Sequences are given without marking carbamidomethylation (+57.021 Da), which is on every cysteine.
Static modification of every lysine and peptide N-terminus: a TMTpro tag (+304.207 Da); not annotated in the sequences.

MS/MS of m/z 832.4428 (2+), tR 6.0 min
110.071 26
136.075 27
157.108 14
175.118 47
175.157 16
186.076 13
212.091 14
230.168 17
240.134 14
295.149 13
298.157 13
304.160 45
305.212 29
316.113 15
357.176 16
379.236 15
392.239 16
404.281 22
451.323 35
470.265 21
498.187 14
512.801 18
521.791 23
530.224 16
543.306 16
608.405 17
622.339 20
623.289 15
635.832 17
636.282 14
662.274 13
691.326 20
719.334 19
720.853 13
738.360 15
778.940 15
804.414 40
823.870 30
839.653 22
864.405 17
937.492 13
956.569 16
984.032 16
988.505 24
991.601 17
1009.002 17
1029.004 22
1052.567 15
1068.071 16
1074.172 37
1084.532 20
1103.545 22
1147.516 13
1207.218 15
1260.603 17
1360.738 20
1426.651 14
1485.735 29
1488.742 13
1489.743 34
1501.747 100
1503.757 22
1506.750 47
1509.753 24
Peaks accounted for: y1+ +R (175.118) | y2+ +E (304.160) | y9+ (1147.516) | y10+ +I (1260.603) | b1+ +V (404.281) | y1-H2O+ (157.108) | b6-H2O+ (956.569) | intact tag (305.212)
Interpretation: VINEITQEEER (0.60); anything else (0.40)
Measured neutral mass: 1662.871 Da

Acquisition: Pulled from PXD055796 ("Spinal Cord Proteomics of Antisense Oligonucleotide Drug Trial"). The specimen is from Homo sapiens. Experimental condition: run type: fraction series; material: spinal cord tissue; extract: high-pH reversed-phase peptide fraction; fraction: 43. Protease for the digest: trypsin. Mass spectrometer: Orbitrap Astral. Fragmentation method: HCD.